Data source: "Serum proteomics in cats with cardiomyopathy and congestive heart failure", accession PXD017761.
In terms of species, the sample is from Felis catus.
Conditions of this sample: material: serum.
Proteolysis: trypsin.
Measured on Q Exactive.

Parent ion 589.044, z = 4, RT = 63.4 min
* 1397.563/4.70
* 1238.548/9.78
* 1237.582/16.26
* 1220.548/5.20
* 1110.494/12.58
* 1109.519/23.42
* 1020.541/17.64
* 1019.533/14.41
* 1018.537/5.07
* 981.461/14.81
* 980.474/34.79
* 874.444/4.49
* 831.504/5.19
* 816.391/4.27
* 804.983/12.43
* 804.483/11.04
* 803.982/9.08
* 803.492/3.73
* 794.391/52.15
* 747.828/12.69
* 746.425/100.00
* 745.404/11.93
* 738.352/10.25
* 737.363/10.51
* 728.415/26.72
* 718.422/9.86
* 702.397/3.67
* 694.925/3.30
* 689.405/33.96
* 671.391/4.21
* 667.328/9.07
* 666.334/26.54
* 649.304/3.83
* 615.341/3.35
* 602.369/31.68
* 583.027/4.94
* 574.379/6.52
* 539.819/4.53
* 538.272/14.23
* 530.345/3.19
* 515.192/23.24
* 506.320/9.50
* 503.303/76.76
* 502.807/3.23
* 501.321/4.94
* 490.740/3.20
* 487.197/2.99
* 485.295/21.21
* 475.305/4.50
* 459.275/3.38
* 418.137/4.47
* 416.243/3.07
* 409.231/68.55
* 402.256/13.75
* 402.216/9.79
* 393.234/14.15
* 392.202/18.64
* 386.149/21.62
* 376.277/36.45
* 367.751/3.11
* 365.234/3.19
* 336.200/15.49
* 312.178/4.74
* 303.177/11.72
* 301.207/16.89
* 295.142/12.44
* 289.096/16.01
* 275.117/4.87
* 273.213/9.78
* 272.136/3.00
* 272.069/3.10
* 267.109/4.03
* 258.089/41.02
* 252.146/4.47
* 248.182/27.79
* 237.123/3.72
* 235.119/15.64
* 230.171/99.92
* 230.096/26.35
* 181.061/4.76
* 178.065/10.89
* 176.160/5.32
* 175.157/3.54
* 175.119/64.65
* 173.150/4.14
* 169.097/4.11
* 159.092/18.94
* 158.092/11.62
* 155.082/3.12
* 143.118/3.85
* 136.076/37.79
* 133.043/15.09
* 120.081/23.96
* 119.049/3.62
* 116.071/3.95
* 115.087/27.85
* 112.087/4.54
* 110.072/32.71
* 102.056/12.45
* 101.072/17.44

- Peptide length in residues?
  Residues: 19.

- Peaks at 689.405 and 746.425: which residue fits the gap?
  The gap comes to 57.020. The residue that fits is glycine (G), residue mass 57.021.

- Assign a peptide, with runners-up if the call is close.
  [+229.1629]-ATTVSGIPC[+57.0215]QEWGAQEPHR (prob. 99%)

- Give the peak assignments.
  b6 = 746.425; tag ion = 230.171; b3 = 503.303; y3 = 409.231; y1 = 175.119; y7 = 794.391; PC[+57.0215] internal = 258.089; y8 = 980.474; b5 = 689.405; imm. H = 110.072; b4 = 602.369; b6-H2O = 728.415; y5 = 666.334; PC[+57.0215]-CO internal = 230.096; y9 = 1109.519; PC[+57.0215]QE internal = 515.192; PC[+57.0215]Q internal = 386.149; b3-H2O = 485.295; imm. W = 159.092; y3-NH3 = 392.202; imm. Q = 101.072; b1 = 301.207; y10 = 1237.582; C[+57.0215]Q internal = 289.096; PH internal = 235.119; imm. C(cam) = 133.043; y4 = 538.272; b2 = 402.256; y12++ = 747.828; imm. E = 102.056; y1-NH3 = 158.092; y6 = 737.363; a1 = 273.213; a4 = 574.379; y10-NH3 = 1220.548; y2 = 312.178; imm. R-NH3 = 112.087; a3 = 475.305; C[+57.0215]QE internal = 418.137; b5-H2O = 671.391; y5-NH3 = 649.304; y8++ = 490.740

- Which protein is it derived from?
  Plasminogen (PLG, A0ABI7ZLQ3), residues 496 to 514.

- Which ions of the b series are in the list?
  b1, b2, b3, b4, b5 and b6.

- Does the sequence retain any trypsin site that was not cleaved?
  No missed sites.

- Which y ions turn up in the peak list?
  y1, y2, y3, y4, y5, y6, y7, y8, y9, y10 and y12.